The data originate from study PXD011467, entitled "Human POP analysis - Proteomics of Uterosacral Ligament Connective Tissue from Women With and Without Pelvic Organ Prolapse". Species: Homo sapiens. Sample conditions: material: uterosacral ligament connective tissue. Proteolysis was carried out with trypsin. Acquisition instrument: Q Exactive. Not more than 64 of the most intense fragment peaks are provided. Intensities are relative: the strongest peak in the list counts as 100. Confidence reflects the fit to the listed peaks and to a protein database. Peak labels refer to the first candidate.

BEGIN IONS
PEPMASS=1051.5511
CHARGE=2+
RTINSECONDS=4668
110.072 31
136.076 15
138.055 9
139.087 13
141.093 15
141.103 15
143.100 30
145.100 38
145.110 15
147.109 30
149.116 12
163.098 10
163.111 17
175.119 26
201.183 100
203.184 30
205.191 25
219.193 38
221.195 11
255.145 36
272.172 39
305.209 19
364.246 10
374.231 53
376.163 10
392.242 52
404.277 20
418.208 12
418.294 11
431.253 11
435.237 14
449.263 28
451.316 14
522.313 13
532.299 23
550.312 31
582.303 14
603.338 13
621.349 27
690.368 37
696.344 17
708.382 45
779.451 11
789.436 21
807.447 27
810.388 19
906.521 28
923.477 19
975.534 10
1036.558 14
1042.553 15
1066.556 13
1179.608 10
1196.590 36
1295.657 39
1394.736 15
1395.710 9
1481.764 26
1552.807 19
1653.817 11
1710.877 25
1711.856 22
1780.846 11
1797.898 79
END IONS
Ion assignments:
y1 175.119
y2 272.172
y3 435.237
y4 582.303
y5 696.344
y6 810.388
y7 923.477
y8 1036.558
y9 1196.590
y10 1295.657
y11 1394.736
y12 1481.764
y13 1552.807
y14 1653.817
y15 1710.877
b1 392.242
b2 449.263
b3 550.312
b4 621.349
b5 708.382
b6 807.447
b7 906.521
b8 1066.556
y2-NH3 255.145
y3-NH3 418.208
b2-H2O 431.253
b3-H2O 532.299
b4-H2O 603.338
b5-H2O 690.368
b6-H2O 789.436
a1 364.246
a3 522.313
p-H2O 2+ 1042.553
internal NNF 376.163
imm(Y) 136.076
Proposed sequence: [+304.2054]-SGTASVVC[+57.0215]LLNNFYPR (confidence 0.99)
Mods: an iTRAQ 8-plex tag on the N-terminus and carbamidomethylation on C8 | Formula: C86[13C]7H148N25[15N]O27S | Intensity explained: 53% | Precursor neutral mass: 2101.088 Da | Stretches of unproven order: none